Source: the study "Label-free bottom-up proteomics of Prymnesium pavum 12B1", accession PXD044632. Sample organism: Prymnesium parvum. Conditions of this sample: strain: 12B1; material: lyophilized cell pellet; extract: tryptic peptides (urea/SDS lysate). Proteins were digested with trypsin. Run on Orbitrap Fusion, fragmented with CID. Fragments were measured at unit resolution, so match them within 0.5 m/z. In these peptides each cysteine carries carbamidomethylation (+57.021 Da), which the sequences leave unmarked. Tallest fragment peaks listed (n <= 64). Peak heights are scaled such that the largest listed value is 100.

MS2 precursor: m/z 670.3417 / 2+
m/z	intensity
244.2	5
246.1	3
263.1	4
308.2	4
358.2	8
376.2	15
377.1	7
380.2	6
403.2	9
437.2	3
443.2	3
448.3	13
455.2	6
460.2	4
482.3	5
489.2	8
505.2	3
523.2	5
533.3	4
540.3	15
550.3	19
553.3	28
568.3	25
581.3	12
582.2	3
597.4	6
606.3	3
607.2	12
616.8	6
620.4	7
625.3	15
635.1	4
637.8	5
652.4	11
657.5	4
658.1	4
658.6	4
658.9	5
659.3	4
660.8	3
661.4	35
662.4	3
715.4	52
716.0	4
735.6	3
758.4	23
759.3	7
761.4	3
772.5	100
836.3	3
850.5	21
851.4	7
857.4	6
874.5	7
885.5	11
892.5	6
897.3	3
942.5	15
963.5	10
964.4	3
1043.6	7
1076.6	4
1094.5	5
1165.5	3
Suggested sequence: FSYGLGPGLAMAR
Confidence in the match: 99%
PTMs: none; Formula: C61H94N16O16S; Bond coverage: 9 of 12; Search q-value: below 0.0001; Source protein: PPM-type phosphatase domain-containing protein (AB1Y20_020977, A0AB34JK03); Position in protein: 224-236; Protein's organism: Prymnesium parvum; Measured neutral mass: 1338.669 Da
Ion assignments:
246.1  y2
358.2  y7²⁺
380.2  b3-H2O
437.2  b4-H2O
448.3  y4
455.2  b4
540.3  a5
550.3  b5-H2O
553.3  y11²⁺
568.3  b5
625.3  b6
661.4  p-H2O²⁺
715.4  y7
761.4  b8-H2O
772.5  y8
874.5  b9-H2O
885.5  y9
892.5  b9
942.5  y10
963.5  b10
964.4  b10 M+1
1076.6  b11-H2O
1094.5  b11
1165.5  b12